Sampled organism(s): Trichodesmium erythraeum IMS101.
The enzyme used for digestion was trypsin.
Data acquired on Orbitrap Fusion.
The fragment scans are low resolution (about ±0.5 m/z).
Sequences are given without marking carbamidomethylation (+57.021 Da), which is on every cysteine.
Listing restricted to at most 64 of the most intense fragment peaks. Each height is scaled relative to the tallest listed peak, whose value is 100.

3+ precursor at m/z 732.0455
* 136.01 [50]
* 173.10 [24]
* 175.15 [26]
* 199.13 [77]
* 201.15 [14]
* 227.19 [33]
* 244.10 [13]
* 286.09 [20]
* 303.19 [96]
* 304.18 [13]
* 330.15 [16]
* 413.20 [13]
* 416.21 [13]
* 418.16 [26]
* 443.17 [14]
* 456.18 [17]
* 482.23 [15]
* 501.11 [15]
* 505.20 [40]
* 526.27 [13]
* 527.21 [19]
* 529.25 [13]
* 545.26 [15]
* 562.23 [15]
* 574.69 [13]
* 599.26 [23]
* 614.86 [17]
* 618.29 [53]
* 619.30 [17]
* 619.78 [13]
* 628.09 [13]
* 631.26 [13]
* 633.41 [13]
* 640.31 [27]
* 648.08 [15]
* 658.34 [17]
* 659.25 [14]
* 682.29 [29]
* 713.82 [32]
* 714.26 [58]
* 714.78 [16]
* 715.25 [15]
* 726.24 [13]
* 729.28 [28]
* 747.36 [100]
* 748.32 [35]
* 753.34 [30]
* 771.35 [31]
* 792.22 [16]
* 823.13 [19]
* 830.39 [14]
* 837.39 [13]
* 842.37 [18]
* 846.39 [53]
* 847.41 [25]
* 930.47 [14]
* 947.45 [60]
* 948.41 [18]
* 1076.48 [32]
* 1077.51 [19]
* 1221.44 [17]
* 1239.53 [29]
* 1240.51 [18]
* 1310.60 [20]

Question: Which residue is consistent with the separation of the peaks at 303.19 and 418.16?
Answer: Delta = 114.97; match: aspartate (D) (residue mass 115.03).

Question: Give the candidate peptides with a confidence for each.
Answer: LIESGVTAIAYETVELSDQR (confident, 99%)

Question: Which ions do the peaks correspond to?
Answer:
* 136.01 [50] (immonium Y)
* 173.10 [24] (?)
* 175.15 [26] (y1)
* 199.13 [77] (a2)
* 201.15 [14] (?)
* 227.19 [33] (b2)
* 244.10 [13] (?)
* 286.09 [20] (y2-NH3)
* 303.19 [96] (y2)
* 304.18 [13] (?)
* 330.15 [16] (?)
* 413.20 [13] (?)
* 416.21 [13] (?)
* 418.16 [26] (y3)
* 443.17 [14] (b4)
* 456.18 [17] (?)
* 482.23 [15] (b5-H2O)
* 501.11 [15] (?)
* 505.20 [40] (y4)
* 526.27 [13] (?)
* 527.21 [19] (?)
* 529.25 [13] (?)
* 545.26 [15] (?)
* 562.23 [15] (?)
* 574.69 [13] (?)
* 599.26 [23] (b6)
* 614.86 [17] (?)
* 618.29 [53] (y5)
* 619.30 [17] (y5 M+1)
* 619.78 [13] (?)
* 628.09 [13] (?)
* 631.26 [13] (?)
* 633.41 [13] (?)
* 640.31 [27] (?)
* 648.08 [15] (?)
* 658.34 [17] (?)
* 659.25 [14] (?)
* 682.29 [29] (b7-H2O)
* 713.82 [32] (?)
* 714.26 [58] (?)
* 714.78 [16] (?)
* 715.25 [15] (?)
* 726.24 [13] (p-H2O 3+)
* 729.28 [28] (y6-H2O)
* 747.36 [100] (y6)
* 748.32 [35] (y6 M+1)
* 753.34 [30] (b8-H2O)
* 771.35 [31] (b8)
* 792.22 [16] (?)
* 823.13 [19] (?)
* 830.39 [14] (?)
* 837.39 [13] (?)
* 842.37 [18] (?)
* 846.39 [53] (y7)
* 847.41 [25] (y7 M+1)
* 930.47 [14] (?)
* 947.45 [60] (y8)
* 948.41 [18] (y8 M+1)
* 1076.48 [32] (y9)
* 1077.51 [19] (y9 M+1)
* 1221.44 [17] (?)
* 1239.53 [29] (y10)
* 1240.51 [18] (y10 M+1)
* 1310.60 [20] (y11)

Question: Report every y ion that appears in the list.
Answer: y1, y2, y3, y4, y5, y6, y7, y8, y9, y10 and y11.